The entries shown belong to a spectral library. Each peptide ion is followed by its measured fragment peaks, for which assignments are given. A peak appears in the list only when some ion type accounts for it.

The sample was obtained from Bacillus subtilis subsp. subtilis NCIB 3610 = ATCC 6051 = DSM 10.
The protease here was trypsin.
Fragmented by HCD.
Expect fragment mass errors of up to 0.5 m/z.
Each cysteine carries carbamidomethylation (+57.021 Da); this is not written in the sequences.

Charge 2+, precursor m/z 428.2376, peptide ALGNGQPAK
214.14=31 a3+
218.17=88 y2+
242.16=21 b3+
315.18=77 y3+
419.25=24 p-H2O++
500.23=11 y5+
614.27=9 y6+
638.15=62 b7+
639.16=15 b7+ 13C
654.20=11 y7-NH3+
671.26=100 y7+
672.24=19 y7+ 13C
709.16=29 b8+
710.32=16 b8+ 13C
Estimated probability: 99%

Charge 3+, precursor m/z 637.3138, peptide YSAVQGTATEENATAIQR
223.11=25 a2+
244.08=13 y4++
251.16=18 b2+
286.14=21 y2-NH3+
303.14=29 y2+
322.13=26 b3+
416.20=39 y3+
417.15=15 y3+ 13C
421.14=21 b4+
487.23=65 y4+
488.22=25 y4+ 13C
549.27=16 b5+
588.22=100 y5+
589.31=46 y5+ 13C
659.34=37 y6+
660.29=18 y6+ 13C
773.34=44 y7+
774.34=27 y7+ 13C
902.40=27 y8+
1031.50=9 y9+
Estimated probability: 99%

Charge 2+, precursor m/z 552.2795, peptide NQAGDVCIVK
215.18=8 a2+
225.14=10 b2-H2O+
226.12=45 b2-NH3+
243.14=62 b2+
246.11=27 y2+
297.16=10 b3-NH3+
314.14=18 b3+
359.21=11 y3+
371.14=9 b4+
486.23=17 b5+
519.19=25 y4+
618.24=27 y5+
619.35=7 y5+ 13C
733.29=21 y6+
790.35=58 y7+
791.41=14 y7+ 13C
861.32=100 y8+
862.47=59 y8+ 13C
972.38=9 y9-NH3+
Estimated probability: 99%